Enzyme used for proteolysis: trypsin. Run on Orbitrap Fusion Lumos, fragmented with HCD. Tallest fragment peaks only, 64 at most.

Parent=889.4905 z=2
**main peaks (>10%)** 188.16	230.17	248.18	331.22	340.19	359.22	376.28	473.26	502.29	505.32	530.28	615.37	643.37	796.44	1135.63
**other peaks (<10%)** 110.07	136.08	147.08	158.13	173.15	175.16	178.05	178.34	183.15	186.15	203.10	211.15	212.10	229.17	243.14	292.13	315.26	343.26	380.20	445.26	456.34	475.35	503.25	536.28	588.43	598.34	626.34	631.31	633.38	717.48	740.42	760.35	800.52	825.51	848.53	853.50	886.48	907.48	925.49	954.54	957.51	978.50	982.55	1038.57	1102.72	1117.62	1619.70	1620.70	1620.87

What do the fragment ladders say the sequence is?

Converting the precursor at m/z 889.4905 (2+) to neutral mass gives 1776.966 Da.

y series (read from the C-terminus; start 19.018, water plus a proton):
y1 376.28: +357.26 = K(+229.16)
y2 505.32: +129.04 = E
y3 633.38: +128.06 = Q
y4 796.44: +163.06 = Y
y5 925.49: +129.05 = E
y6 1038.57: +113.08 = L/I
y7 1135.63: +97.06 = P
Mass difference, last y ion to MH+: 642.34 = unidentified residues

From the N-terminus, the b series, with one proton (1.007) as its origin:
b1 359.22: +358.21 = E with the terminal +229.16
b2 473.26: +114.04 = N
b3 530.28: +57.02 = G
b4 643.37: +113.09 = L/I
b5 740.42: +97.05 = P
b6 853.50: +113.08 = L/I
b7 982.55: +129.05 = E

The peptide that matches is [TMT6plex]-ENGLPLEYQEK[TMT6plex], with a calculated mass of 1776.966 Da. The mass differences alone cannot distinguish L from I.

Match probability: 0.99
Assigned peaks: intact tag = 230.17 | b3 = 530.28 | y3-H2O = 615.37 | b4 = 643.37 | y1 = 376.28 | y7 = 1135.63 | b2 = 473.26 | b1 = 359.22 | a3 = 502.29 | internal PLE = 340.19 | y4 = 796.44 | y2 = 505.32 | a1 = 331.22 | internal LP = 211.15 | y3 = 633.38 | internal LP-CO = 183.15 | b7 = 982.55 | y5 = 925.49 | b6 = 853.50 | a2 = 445.26 | Y immonium = 136.08 | internal PLEY = 503.25 | b5 = 740.42 | a6 = 825.51 | internal YQ = 292.13 | y7-H2O = 1117.62 | y5-H2O = 907.48 | y6 = 1038.57 | internal PLEYQ = 631.31 | b4-NH3 = 626.34 | internal LE = 243.14 | internal PLEYQE = 760.35